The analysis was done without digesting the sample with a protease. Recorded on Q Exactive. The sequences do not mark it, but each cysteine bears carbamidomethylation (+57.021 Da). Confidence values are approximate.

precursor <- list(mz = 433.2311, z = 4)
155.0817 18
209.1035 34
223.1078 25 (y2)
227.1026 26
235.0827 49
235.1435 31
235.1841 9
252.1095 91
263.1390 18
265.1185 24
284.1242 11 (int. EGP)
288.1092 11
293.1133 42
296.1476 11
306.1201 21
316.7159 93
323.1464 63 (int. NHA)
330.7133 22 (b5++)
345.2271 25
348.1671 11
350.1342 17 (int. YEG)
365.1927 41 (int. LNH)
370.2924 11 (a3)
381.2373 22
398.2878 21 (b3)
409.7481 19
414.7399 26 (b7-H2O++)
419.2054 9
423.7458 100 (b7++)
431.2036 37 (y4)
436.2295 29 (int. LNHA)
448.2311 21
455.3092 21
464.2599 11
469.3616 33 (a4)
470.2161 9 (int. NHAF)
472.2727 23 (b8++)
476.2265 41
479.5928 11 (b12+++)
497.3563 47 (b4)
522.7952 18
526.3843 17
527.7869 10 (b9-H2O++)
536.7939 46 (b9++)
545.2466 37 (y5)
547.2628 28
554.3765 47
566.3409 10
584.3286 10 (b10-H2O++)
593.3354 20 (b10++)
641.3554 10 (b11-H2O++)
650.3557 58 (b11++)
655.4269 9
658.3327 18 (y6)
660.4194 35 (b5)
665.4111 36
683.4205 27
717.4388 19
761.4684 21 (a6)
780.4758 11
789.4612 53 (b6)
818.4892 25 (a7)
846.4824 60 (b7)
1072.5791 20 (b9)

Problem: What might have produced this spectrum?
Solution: RKIVYEGPELNHAFG
Confidence: 0.99

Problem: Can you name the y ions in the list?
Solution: y2, y4, y5 and y6.

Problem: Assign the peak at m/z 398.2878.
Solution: At m/z 398.2878: b3, corresponding to the first 3 residues (RKI), charge 1+.

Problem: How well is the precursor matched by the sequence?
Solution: Calculated m/z 433.2310 implies an error of +0.3 ppm.